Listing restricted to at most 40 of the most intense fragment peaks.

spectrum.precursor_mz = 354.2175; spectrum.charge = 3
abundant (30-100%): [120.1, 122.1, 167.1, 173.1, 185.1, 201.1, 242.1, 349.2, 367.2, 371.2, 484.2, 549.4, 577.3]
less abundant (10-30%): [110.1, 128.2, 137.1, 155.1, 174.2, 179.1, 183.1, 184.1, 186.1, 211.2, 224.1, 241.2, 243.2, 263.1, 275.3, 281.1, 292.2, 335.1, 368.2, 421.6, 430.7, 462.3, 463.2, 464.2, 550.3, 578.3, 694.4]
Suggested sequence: SIR(+10)PLLEGR(+10) (prob. 0.99)
Modified residues: a heavy SILAC label on R3 and a heavy SILAC label on R9; Elemental formula: C33[13C]12H81N7[15N]8O13; Calculated mass: 1059.6304 Da; Explained intensity: 55%
Assignments:
y1: 185.1
y2: 242.1
y3: 371.2
y4: 484.2
y6: 694.4
y7^2: 430.7
b2: 201.1
b3: 367.2
b4: 464.2
b5: 577.3
y1-18: 167.1
b2-18: 183.1
b3-18: 349.2
a2: 173.1
b3+i: 368.2
b5+i: 578.3

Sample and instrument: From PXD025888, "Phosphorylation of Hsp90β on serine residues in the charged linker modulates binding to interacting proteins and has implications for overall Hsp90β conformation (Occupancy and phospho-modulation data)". The sample is from Homo sapiens. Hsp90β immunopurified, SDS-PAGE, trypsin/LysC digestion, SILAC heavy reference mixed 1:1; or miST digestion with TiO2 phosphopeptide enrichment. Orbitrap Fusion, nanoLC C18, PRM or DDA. Tandem mass spectra were obtained on Orbitrap Fusion. MS2 resolution: low (0.5 m/z tolerance).